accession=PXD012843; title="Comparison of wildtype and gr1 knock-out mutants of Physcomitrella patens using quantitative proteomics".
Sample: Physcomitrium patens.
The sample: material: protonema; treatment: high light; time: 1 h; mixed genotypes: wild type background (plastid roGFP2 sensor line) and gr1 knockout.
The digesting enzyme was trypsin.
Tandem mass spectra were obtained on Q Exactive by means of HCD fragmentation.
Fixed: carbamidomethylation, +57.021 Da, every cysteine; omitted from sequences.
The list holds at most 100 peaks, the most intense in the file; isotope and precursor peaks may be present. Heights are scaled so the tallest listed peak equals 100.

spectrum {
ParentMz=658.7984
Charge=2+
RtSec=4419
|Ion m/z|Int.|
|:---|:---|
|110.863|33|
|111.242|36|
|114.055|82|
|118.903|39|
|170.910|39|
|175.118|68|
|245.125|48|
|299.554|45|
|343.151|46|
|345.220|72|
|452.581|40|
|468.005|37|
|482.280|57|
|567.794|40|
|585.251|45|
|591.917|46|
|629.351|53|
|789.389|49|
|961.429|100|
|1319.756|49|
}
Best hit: (ac)-ANQGDCFHAVR (90%)
Chemical formula: C54H81N19O18S
Monoisotopic mass: 1315.5728 Da
Matched intensity: 47%
Bonds covered: 7 of 10
Species: Physcomitrium patens
Observed mass: 1315.582 Da
Stretches of unproven order: N2-Q3, G4-D5, A9-V10
Explained peaks:
114.06  b1
175.12  y1
345.22  y3
482.28  y4
629.35  y5
789.39  y6
961.43  y8